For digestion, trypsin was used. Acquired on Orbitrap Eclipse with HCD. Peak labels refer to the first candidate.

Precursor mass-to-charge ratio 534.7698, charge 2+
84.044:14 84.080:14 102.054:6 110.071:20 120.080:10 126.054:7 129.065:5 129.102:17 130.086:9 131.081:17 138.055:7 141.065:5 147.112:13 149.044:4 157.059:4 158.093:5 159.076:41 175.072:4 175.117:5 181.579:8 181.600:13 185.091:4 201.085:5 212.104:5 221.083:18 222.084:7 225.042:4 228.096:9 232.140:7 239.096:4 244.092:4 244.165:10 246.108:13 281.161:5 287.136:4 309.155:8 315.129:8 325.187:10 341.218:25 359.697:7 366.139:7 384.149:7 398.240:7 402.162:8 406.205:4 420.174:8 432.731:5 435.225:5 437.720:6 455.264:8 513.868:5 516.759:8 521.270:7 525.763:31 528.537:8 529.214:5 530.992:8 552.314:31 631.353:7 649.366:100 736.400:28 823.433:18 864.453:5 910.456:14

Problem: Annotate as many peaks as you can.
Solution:
- immonium K-17, 84.08
- y1-18, 129.10
- y1-17, 130.09
- a2, 131.08
- b2-18, 141.07
- y1, 147.11
- int. SS-18, 157.06
- b2, 159.08
- int. SS, 175.07
- int. SP, 185.09
- int. PGG, 212.10
- b3-18, 228.10
- y2, 244.17
- b3, 246.11
- int. PPGG, 309.16
- b4-18, 315.13
- y7^2, 325.19
- y3, 341.22
- y8-18^2, 359.70
- y4, 398.24
- b5-18, 402.16
- int. PPGGP, 406.21
- b5, 420.17
- y5, 455.26
- precursor-18^2, 525.76
- y6, 552.31
- y7, 649.37
- y8, 736.40
- y9, 823.43
- y10, 910.46

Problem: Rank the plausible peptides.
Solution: TGSSSPPGGPPK, 99%

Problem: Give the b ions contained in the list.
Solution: b2, b3 and b5.

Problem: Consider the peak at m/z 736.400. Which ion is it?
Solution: The annotation at m/z 736.400 is y8, which stands for the last 8 residues (SPPGGPPK), charge 1+.

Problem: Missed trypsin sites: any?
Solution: No missed sites.